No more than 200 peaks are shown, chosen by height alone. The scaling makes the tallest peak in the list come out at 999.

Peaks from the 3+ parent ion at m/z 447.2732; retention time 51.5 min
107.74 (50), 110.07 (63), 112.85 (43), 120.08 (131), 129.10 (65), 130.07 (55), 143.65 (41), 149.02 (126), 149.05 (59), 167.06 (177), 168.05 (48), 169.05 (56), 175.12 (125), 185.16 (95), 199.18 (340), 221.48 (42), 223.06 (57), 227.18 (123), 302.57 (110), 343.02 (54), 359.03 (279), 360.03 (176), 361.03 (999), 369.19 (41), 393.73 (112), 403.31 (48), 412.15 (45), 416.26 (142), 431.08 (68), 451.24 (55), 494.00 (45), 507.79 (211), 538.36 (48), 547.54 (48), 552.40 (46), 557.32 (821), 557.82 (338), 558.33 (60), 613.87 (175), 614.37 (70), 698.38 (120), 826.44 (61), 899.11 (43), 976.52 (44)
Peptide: LIVLDRVDQLR
Certainty: near certain, 99%
PTMs: none
Monoisotopic mass: 1338.7983 Da
Error: -0.4 ppm
Explained intensity: 43%
Backbone bonds with an ion: 7 of 10
Species: Aspergillus brasiliensis
Stretches of unproven order: R6-D8, Q9-L10
Peak annotations:
  175.12 y1
  199.18 a2
  227.18 b2
  393.73 y6++
  416.26 y3
  451.24 y7++
  507.79 y8++
  557.32 y9++
  557.82 y9++ isotope
  558.33 y9++ 2nd isotope
  613.87 y10++
  614.37 y10++ isotope

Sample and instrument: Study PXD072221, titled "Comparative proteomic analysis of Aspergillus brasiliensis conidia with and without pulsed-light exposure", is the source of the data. Species sampled: Aspergillus brasiliensis CBS 101740. Sample details: strain: CBS 101740; material: conidia; treatment: pulsed light; dose: 1.24 J/cm2. The protein sample was treated with trypsin for digestion. The instrument was Q Exactive HF.